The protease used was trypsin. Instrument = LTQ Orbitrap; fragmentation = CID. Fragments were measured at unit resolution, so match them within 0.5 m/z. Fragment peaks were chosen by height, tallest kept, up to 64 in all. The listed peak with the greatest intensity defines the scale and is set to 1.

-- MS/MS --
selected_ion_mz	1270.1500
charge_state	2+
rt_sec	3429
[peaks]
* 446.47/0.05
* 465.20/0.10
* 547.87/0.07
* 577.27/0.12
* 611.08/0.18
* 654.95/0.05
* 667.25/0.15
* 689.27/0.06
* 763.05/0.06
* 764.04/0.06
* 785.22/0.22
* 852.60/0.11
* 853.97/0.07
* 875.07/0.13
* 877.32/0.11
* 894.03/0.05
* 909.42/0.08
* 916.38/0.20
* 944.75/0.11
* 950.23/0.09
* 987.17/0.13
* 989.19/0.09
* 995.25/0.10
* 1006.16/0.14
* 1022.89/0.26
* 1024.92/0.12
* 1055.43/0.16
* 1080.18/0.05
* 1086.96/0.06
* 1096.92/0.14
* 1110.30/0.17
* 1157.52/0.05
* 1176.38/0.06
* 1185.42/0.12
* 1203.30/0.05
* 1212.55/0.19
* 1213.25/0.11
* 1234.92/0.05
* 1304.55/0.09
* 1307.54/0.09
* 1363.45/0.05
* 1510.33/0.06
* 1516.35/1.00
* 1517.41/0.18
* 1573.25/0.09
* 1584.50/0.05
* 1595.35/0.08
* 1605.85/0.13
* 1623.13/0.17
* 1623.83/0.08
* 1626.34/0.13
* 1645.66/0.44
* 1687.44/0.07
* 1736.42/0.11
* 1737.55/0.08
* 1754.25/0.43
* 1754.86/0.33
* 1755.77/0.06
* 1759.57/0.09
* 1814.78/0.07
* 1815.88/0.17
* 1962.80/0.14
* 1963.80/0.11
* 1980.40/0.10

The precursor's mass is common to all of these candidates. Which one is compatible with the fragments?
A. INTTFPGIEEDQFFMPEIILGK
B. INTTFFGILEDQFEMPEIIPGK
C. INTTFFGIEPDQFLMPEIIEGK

Choose C, INTTFFGIEPDQFLMPEIIEGK.

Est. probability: 99%
Peak annotations: b5 (577.27) | b7-H2O (763.05) | b7-NH3 (764.04) | y7 (785.22) | b8-NH3 (877.32) | y8 (916.38) | y18++ (1055.43) | y10 (1176.38) | y11 (1304.55) | b12 (1363.45) | y13 (1516.35) | y13 13C (1517.41) | b14-H2O (1605.85) | b14 (1623.83) | y14 (1645.66) | b15 (1754.86) | b15 13C (1755.77) | y16 (1815.88) | y17 or b17-H2O (1962.80)